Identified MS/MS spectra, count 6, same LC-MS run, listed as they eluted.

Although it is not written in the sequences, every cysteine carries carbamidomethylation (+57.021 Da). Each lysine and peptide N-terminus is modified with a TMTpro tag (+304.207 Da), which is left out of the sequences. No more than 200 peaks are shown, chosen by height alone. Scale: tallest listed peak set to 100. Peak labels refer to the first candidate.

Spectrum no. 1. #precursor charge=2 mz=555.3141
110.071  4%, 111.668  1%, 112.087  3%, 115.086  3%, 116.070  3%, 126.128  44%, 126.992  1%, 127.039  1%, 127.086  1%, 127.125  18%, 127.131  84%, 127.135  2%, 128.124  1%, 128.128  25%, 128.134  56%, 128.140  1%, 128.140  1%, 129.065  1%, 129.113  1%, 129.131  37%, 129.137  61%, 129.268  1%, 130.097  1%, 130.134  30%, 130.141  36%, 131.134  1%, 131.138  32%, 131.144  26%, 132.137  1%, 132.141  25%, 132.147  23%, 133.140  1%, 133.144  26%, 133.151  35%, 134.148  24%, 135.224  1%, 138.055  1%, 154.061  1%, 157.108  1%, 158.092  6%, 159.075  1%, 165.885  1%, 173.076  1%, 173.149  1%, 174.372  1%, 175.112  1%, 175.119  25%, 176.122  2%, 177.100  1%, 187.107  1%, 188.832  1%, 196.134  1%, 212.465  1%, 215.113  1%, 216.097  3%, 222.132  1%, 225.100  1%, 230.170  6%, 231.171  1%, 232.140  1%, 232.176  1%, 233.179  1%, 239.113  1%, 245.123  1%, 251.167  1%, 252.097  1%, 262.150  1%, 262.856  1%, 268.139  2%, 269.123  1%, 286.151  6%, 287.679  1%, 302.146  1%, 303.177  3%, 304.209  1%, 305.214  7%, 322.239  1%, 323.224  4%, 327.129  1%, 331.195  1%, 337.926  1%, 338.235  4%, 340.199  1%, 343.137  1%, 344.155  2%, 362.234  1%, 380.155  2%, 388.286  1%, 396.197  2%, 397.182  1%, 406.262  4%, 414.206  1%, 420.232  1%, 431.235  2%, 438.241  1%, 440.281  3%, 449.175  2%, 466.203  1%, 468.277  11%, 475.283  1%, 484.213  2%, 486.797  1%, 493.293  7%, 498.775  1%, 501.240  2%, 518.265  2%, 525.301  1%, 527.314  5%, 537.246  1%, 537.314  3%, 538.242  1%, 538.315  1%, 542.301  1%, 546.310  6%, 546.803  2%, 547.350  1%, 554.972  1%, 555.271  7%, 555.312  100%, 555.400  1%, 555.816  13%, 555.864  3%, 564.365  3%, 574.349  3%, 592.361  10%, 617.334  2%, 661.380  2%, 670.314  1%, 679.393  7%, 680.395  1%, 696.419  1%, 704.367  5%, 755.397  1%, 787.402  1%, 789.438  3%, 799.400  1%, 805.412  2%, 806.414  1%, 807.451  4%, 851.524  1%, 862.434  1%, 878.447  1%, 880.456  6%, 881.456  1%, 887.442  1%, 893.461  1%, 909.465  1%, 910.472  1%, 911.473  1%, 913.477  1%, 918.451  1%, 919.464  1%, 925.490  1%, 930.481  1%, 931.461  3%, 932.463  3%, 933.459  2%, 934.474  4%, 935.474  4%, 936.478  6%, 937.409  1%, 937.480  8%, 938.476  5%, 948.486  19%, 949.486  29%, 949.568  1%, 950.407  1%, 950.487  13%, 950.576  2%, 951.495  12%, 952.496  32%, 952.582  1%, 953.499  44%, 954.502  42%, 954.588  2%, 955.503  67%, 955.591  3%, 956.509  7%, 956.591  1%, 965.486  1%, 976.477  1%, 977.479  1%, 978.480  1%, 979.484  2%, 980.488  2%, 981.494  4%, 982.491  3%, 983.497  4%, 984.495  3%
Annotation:
* 555.312 = precursor^2+
* 127.131 = reporter
* 129.137 = reporter
* 128.134 = reporter
* 126.128 = reporter
* 129.131 = reporter
* 130.141 = reporter
* 133.151 = reporter
* 131.138 = reporter
* 130.134 = reporter
* 133.144 = reporter
* 131.144 = reporter
* 128.128 = reporter
* 175.119 = y1
* 132.141 = reporter
* 134.148 = reporter
* 132.147 = reporter
* 127.125 = reporter
* 555.816 = precursor^2+ M+1
* 592.361 = b3
* 493.293 = b2
* 679.393 = b4
* 305.214 = intact tag
* 158.092 = y1-NH3
* 286.151 = y2-NH3
* 546.310 = precursor-H2O^2+
* 704.367 = y6
* 807.451 = b5
* 406.262 = b1
* 112.087 = imm(R-NH3)
* 564.365 = a3
* 574.349 = b3-H2O
* 303.177 = y2
* 789.438 = b5-H2O
* 661.380 = b4-H2O
* 518.265 = y4
* 176.122 = y1 M+1
* 617.334 = y5
* 546.803 = precursor-NH3^2+
* 501.240 = y4-NH3
* 344.155 = internal SQQ
* 431.235 = y3
* 127.135 = reporter
* 133.140 = reporter
* 157.108 = y1-H2O
* 132.137 = reporter
* 414.206 = y3-NH3
* 475.283 = b2-H2O
* 131.134 = reporter
* 128.124 = reporter
* 128.140 = reporter
* 129.113 = imm(R)
* 680.395 = b4 M+1
* 128.140 = reporter
Proposed peptide: TSVSQQR
Confidence: 99%
Lower-ranked matches: nothing close
Bonds covered: 6 of 6; Species: Homo sapiens

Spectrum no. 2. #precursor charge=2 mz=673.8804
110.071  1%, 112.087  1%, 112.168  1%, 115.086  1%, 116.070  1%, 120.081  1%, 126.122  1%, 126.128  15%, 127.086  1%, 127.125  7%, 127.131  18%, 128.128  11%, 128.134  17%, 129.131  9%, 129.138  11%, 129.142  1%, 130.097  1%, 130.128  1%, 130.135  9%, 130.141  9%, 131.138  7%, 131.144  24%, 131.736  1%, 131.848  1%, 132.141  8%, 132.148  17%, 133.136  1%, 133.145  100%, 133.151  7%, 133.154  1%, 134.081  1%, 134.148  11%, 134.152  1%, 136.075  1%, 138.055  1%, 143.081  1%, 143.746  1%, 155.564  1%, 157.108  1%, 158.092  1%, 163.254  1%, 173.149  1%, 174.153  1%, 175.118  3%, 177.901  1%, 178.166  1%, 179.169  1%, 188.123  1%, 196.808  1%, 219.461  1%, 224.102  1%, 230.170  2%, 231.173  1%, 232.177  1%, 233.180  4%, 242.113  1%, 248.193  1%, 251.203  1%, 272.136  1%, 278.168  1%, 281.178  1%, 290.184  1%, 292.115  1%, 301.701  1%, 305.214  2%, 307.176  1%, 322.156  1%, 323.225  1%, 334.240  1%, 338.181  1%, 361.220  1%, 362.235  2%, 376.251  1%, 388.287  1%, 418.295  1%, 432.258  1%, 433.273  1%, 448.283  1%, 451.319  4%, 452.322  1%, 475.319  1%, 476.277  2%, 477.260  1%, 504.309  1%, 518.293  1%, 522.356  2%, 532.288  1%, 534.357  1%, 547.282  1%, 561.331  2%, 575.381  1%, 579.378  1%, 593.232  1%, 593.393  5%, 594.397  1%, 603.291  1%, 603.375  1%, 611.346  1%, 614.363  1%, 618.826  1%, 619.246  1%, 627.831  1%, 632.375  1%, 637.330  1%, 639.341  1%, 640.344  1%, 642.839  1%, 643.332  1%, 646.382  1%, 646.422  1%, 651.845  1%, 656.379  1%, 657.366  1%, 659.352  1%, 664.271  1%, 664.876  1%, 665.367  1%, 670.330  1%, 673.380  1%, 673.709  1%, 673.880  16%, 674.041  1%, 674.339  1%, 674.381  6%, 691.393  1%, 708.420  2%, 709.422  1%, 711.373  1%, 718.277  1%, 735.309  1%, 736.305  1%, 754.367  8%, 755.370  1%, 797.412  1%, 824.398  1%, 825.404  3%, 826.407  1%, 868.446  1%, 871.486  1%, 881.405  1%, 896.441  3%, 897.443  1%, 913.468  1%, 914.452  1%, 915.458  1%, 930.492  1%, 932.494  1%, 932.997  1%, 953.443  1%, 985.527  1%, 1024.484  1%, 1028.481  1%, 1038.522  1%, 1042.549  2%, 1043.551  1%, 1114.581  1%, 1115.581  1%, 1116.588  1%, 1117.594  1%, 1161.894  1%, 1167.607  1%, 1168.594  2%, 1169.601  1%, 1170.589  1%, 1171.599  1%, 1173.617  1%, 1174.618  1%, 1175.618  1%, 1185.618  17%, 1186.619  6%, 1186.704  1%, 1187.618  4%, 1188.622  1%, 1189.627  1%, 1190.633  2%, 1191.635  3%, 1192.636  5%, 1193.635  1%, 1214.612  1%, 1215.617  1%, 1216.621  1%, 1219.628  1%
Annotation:
* 133.145 = reporter
* 131.144 = reporter
* 127.131 = reporter
* 132.148 = reporter
* 128.134 = reporter
* 673.880 = precursor^2+
* 126.128 = reporter
* 129.138 = reporter
* 134.148 = reporter
* 128.128 = reporter
* 129.131 = reporter
* 130.135 = reporter
* 130.141 = reporter
* 132.141 = reporter
* 754.367 = b4
* 131.138 = reporter
* 133.151 = reporter
* 127.125 = reporter
* 674.381 = precursor^2+ M+1
* 593.393 = y3
* 451.319 = y1
* 896.441 = b6
* 825.404 = b5
* 305.214 = intact tag
* 522.356 = y2
* 708.420 = y4
* 476.277 = b2
* 362.235 = b1
* 639.341 = b3
* 611.346 = a3
* 755.370 = b4 M+1
* 871.486 = y5
* 897.443 = b6 M+1
* 985.527 = y6
* 594.397 = y3 M+1
* 826.407 = b5 M+1
* 868.446 = a6
* 664.876 = precursor-H2O^2+
* 134.152 = reporter
* 136.075 = imm(Y)
* 797.412 = a5
* 640.344 = b3 M+1
* 448.283 = a2
* 133.154 = reporter
* 665.367 = precursor-NH3^2+
* 575.381 = y3-H2O
* 334.240 = a1
* 709.422 = y4 M+1
* 129.142 = reporter
* 452.322 = y1 M+1
* 691.393 = y4-NH3
* 126.122 = reporter
* 130.128 = reporter
Proposed peptide: GNYDAAK
Confidence: 99%
Lower-ranked matches: nothing close
Bonds covered: 6 of 6

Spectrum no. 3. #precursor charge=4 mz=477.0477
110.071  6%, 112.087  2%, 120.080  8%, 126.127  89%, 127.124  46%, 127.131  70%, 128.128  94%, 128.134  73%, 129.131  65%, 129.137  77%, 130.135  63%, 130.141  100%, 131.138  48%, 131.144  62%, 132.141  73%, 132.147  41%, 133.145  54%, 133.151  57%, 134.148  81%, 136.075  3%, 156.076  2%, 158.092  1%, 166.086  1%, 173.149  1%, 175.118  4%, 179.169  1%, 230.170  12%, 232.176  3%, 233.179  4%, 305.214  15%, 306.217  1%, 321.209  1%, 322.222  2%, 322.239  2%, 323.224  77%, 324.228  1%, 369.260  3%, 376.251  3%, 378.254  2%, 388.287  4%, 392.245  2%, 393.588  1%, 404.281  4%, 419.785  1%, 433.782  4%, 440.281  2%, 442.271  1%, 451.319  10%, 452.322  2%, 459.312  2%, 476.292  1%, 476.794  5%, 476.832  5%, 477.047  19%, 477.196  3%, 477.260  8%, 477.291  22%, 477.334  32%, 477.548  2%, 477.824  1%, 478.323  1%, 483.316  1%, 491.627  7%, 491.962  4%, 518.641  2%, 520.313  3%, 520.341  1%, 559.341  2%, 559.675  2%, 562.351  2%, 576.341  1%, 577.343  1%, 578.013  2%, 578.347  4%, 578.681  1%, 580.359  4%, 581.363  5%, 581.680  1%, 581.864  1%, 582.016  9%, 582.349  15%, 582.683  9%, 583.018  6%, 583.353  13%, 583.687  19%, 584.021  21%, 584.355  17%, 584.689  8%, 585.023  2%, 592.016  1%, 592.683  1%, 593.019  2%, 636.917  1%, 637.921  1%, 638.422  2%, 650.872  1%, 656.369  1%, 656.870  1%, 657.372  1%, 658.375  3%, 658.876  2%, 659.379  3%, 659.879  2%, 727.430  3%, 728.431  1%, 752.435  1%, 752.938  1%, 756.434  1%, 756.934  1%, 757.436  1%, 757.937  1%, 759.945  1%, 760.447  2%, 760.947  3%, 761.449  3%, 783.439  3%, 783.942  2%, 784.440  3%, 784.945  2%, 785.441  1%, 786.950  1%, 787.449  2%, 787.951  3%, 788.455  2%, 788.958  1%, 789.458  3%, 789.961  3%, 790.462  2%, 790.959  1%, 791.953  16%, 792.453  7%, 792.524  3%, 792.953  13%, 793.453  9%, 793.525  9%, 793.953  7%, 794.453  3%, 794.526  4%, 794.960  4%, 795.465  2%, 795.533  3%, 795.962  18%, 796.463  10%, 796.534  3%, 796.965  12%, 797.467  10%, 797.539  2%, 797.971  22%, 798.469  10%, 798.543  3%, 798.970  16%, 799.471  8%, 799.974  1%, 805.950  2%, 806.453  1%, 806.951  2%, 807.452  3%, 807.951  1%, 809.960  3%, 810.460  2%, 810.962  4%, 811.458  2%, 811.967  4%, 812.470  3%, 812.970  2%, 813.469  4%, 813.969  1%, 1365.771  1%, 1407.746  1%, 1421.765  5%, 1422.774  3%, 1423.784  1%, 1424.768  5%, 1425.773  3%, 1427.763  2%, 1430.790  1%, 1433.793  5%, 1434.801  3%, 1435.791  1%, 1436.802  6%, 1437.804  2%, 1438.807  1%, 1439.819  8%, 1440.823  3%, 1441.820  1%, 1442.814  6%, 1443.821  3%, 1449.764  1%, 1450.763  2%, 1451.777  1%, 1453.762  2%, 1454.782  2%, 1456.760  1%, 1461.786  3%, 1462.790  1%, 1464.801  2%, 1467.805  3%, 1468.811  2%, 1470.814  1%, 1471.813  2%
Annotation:
* 130.141 = reporter
* 128.128 = reporter
* 126.127 = reporter
* 134.148 = reporter
* 129.137 = reporter
* 132.141 = reporter
* 128.134 = reporter
* 127.131 = reporter
* 129.131 = reporter
* 130.135 = reporter
* 131.144 = reporter
* 133.151 = reporter
* 133.145 = reporter
* 131.138 = reporter
* 127.124 = reporter
* 132.147 = reporter
* 477.047 = precursor^4+
* 305.214 = intact tag
* 451.319 = y1
* 120.080 = imm(F)
* 581.363 = b5-NH3^2+
* 580.359 = y2
* 433.782 = b2^2+
* 727.430 = y3
* 369.260 = b1^2+
* 520.313 = y6^2+
* 112.087 = imm(R-NH3)
* 452.322 = y1 M+1
* 562.351 = y2-H2O
* 483.316 = b3^2+
* 728.431 = y3 M+1
* 581.864 = b5-NH3^2+ M+1
* 393.588 = b5^3+
* 306.217 = intact tag M+1
* 442.271 = y4^2+
Proposed peptide: KEVGRFEK
Confidence: 90%
Lower-ranked matches: nothing close
Bonds covered: 7 of 7; Species: Homo sapiens

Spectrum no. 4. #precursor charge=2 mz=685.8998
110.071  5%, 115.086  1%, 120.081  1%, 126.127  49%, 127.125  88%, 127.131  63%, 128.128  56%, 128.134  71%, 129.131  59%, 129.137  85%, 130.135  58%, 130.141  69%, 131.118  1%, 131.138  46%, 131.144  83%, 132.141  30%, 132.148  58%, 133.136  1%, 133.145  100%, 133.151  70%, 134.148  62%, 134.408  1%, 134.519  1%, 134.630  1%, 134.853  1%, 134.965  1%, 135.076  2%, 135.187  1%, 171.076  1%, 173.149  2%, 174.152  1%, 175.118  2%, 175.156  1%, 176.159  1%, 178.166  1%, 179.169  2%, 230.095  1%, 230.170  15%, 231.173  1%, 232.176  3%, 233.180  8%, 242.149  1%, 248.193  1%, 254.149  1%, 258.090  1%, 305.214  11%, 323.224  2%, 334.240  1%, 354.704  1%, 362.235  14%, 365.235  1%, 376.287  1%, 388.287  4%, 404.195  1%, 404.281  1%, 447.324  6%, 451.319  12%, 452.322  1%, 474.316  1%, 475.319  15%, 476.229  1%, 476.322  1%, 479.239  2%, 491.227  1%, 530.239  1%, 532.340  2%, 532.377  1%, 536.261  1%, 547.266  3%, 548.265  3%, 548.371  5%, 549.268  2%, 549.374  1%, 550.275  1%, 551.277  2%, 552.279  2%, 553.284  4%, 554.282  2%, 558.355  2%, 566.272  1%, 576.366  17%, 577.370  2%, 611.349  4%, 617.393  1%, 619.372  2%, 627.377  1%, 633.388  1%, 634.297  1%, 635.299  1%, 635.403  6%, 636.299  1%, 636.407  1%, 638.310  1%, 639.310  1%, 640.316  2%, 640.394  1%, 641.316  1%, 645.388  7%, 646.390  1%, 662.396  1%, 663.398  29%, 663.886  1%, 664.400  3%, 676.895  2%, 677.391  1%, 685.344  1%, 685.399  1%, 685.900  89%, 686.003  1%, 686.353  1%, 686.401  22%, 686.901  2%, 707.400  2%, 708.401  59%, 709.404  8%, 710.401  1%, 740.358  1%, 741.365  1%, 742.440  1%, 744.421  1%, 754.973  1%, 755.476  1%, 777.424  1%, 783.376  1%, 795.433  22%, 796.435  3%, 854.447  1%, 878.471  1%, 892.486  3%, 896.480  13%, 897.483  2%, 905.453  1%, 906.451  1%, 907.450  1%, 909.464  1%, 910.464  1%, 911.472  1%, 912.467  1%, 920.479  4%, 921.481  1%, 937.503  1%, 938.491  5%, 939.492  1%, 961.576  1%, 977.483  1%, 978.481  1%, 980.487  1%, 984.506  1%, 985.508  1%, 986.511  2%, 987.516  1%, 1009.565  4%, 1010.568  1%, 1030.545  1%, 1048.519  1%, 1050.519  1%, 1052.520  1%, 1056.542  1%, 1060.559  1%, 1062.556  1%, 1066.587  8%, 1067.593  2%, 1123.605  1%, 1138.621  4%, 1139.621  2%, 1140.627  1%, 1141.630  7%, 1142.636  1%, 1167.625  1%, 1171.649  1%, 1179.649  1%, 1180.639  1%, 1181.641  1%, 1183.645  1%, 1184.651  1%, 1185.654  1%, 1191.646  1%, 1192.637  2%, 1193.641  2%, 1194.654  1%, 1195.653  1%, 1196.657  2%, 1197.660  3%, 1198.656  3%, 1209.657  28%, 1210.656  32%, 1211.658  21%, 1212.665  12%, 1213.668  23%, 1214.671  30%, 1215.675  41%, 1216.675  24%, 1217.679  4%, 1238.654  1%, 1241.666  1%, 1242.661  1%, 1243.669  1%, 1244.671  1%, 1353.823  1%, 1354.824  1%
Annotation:
* 133.145 = reporter
* 685.900 = precursor^2+
* 127.125 = reporter
* 129.137 = reporter
* 131.144 = reporter
* 128.134 = reporter
* 133.151 = reporter
* 130.141 = reporter
* 127.131 = reporter
* 134.148 = reporter
* 129.131 = reporter
* 708.401 = y3
* 132.148 = reporter
* 130.135 = reporter
* 128.128 = reporter
* 126.127 = reporter
* 131.138 = reporter
* 132.141 = reporter
* 663.398 = b4
* 686.401 = precursor^2+ M+1
* 795.433 = y4
* 576.366 = b3
* 475.319 = b2
* 362.235 = b1
* 896.480 = y5
* 451.319 = y1
* 305.214 = intact tag
* 709.404 = y3 M+1
* 645.388 = b4-H2O
* 447.324 = a2
* 635.403 = a4
* 548.371 = a3
* 920.479 = b6
* 611.349 = y2
* 1009.565 = y6
* 664.400 = b4 M+1
* 796.435 = y4 M+1
* 892.486 = a6
* 897.483 = y5 M+1
* 558.355 = b3-H2O
* 676.895 = precursor-H2O^2+
* 577.370 = b3 M+1
* 686.901 = precursor^2+ M+2
* 334.240 = a1
* 476.322 = b2 M+1
* 1010.568 = y6 M+1
* 258.090 = internal PC
* 921.481 = b6 M+1
* 878.471 = y5-H2O
* 452.322 = y1 M+1
* 777.424 = y4-H2O
* 677.391 = precursor-H2O^2+ M+1
* 230.095 = internal PC-CO
* 549.374 = a3 M+1
* 742.440 = b5-H2O
* 636.407 = a4 M+1
* 646.390 = b4-H2O M+1
Proposed peptide: GLTSPCK
Confidence: 99%
Lower-ranked matches: nothing close
Bonds covered: 6 of 6; Species: Homo sapiens

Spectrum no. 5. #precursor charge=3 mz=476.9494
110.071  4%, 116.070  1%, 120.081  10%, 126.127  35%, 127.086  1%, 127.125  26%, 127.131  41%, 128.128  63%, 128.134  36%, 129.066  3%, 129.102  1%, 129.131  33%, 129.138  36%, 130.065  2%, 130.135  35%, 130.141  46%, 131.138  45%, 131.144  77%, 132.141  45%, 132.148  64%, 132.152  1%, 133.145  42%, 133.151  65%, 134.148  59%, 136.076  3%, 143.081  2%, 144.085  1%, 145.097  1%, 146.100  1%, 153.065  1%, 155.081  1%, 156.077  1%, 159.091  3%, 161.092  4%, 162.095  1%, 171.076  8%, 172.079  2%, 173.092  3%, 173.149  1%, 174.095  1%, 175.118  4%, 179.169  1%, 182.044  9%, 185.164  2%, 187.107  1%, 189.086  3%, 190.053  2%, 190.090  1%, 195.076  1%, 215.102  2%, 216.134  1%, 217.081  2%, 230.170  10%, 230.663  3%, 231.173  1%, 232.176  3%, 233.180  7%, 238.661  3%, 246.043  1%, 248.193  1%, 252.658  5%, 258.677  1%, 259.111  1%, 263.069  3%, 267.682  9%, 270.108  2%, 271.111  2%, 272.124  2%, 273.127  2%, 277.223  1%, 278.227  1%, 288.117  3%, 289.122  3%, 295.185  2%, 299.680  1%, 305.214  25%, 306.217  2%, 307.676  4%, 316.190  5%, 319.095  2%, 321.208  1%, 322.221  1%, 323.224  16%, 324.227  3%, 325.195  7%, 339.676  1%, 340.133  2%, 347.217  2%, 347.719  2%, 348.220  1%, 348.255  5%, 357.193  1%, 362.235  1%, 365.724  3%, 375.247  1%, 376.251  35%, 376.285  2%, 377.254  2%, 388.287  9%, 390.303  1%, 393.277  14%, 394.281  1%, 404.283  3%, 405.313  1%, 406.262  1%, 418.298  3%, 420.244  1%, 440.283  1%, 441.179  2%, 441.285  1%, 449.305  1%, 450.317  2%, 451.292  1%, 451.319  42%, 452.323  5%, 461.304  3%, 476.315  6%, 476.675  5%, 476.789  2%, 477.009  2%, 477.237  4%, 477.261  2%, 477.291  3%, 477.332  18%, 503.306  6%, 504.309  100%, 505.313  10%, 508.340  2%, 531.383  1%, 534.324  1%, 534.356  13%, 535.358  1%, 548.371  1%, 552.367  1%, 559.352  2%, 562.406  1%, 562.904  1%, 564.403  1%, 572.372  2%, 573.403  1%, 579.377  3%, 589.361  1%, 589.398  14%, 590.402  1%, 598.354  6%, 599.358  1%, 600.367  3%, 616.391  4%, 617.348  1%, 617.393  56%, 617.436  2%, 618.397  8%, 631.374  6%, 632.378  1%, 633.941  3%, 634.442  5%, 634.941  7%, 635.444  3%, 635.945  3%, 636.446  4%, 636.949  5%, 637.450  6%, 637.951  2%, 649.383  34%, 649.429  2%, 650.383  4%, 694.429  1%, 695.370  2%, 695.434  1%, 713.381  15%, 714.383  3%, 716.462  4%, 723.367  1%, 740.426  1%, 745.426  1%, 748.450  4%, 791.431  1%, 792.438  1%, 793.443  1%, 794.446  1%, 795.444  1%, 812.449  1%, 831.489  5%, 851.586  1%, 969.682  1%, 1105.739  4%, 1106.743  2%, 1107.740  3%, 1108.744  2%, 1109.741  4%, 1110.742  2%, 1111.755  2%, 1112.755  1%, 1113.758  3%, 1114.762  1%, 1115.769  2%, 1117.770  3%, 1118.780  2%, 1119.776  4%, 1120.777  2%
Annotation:
* 504.309 = b2
* 131.144 = reporter
* 133.151 = reporter
* 132.148 = reporter
* 128.128 = reporter
* 134.148 = reporter
* 617.393 = b3
* 130.141 = reporter
* 132.141 = reporter
* 131.138 = reporter
* 133.145 = reporter
* 451.319 = y1
* 127.131 = reporter
* 129.138 = reporter
* 128.134 = reporter
* 126.127 = reporter
* 130.135 = reporter
* 376.251 = b1
* 649.383 = y3-CH4SO
* 129.131 = reporter
* 127.125 = reporter
* 305.214 = intact tag
* 713.381 = y3
* 589.398 = a3
* 534.356 = y2-CH4SO
* 505.313 = b2 M+1
* 267.682 = y2-CH4SO^2+
* 618.397 = b3 M+1
* 325.195 = y3-CH4SO^2+
* 598.354 = y2
* 831.489 = b5
* 348.255 = a1
* 452.323 = y1 M+1
* 716.462 = b4
* 748.450 = y4-CH4SO
* 650.383 = y3-CH4SO M+1
* 600.367 = b3-NH3
* 263.069 = internal DM(ox)
* 714.383 = y3 M+1
* 377.254 = b1 M+1
* 215.102 = internal VD
* 695.370 = y3-H2O
* 306.217 = intact tag M+1
* 599.358 = y2 M+1
* 132.152 = reporter
* 187.107 = internal VD-CO
* 812.449 = y4
* 299.680 = y2^2+
* 794.446 = y4-H2O
* 590.402 = a3 M+1
* 535.358 = y2-CH4SO M+1
* 357.193 = y3^2+
* 795.444 = y4-H2O M+1
Proposed peptide: AQLVDM(ox)K
Confidence: 99%
Lower-ranked matches: nothing close
Bonds covered: 6 of 6; Species: Homo sapiens

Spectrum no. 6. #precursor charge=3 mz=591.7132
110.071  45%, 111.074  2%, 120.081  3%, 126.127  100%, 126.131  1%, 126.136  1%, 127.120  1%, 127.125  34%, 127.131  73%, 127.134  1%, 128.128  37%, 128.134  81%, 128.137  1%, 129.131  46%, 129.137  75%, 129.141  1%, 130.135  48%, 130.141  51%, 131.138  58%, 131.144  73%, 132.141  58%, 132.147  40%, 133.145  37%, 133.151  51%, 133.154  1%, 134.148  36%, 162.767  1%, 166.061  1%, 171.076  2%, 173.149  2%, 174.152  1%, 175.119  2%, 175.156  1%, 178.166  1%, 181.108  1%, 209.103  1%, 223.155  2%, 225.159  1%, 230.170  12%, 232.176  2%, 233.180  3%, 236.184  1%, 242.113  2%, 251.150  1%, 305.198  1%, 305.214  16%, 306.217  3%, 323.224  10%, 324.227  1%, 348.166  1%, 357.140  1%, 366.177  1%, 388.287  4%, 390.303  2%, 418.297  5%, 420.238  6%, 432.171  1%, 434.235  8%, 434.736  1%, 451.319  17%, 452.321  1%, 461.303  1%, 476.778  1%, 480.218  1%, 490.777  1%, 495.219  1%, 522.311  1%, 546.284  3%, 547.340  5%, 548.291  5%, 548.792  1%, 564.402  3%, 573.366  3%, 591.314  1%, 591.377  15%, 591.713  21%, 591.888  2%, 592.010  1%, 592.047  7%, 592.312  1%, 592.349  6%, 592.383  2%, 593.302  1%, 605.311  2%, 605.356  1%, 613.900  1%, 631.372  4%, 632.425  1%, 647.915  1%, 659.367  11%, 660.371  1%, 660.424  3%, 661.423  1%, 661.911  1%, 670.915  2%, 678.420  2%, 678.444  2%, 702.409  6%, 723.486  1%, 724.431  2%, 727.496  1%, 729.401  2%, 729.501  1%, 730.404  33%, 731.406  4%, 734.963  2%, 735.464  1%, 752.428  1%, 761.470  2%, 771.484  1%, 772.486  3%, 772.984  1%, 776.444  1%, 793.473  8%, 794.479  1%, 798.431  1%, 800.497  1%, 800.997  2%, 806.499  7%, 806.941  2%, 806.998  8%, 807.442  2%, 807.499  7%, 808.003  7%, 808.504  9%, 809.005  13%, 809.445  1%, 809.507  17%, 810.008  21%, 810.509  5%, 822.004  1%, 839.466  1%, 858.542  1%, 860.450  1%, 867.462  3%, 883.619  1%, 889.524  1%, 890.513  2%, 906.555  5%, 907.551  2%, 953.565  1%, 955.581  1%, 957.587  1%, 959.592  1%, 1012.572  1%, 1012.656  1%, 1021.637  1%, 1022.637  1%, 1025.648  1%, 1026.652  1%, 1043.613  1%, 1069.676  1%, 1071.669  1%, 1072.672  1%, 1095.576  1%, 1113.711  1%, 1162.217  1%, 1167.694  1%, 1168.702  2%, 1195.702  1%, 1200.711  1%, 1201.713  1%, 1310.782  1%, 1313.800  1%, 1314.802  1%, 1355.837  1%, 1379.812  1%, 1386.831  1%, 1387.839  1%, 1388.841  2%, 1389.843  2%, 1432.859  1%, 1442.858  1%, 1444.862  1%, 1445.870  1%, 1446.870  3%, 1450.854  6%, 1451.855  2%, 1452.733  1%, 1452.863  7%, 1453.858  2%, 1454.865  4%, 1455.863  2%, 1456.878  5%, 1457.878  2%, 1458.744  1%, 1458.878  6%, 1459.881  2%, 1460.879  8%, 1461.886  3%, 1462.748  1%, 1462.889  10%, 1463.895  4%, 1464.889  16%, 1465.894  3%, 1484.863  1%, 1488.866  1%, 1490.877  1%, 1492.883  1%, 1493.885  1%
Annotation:
* 126.127 = reporter
* 128.134 = reporter
* 129.137 = reporter
* 127.131 = reporter
* 131.144 = reporter
* 132.141 = reporter
* 131.138 = reporter
* 133.151 = reporter
* 130.141 = reporter
* 130.135 = reporter
* 129.131 = reporter
* 132.147 = reporter
* 133.145 = reporter
* 128.128 = reporter
* 134.148 = reporter
* 127.125 = reporter
* 591.713 = precursor^3+
* 451.319 = y1
* 305.214 = intact tag
* 592.047 = precursor^3+ M+1
* 418.297 = b1
* 547.340 = b2
* 306.217 = intact tag M+1
* 660.424 = b3
* 890.513 = b5
* 390.303 = a1
* 678.420 = y6^2+
* 761.470 = b4
* 592.383 = precursor^3+ M+2
* 613.900 = y5^2+
* 126.131 = reporter
* 452.321 = y1 M+1
* 1113.711 = y4
* 127.134 = reporter
* 128.137 = reporter
* 632.425 = a3
* 129.141 = reporter
* 133.154 = reporter
* 127.120 = reporter
* 661.911 = b6^2+
* 661.423 = b3 M+1
* 1355.837 = y6
* 1012.656 = y3
* 126.136 = reporter
* 883.619 = y2
Proposed peptide: LELTEKK
Confidence: 90%
Lower-ranked matches: nothing close
Bonds covered: 6 of 6; Species: Homo sapiens

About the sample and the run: Origin (species): Homo sapiens. The peptides result from digestion with trypsin. Precursors were fragmented using HCD; instrument: Orbitrap Exploris 480.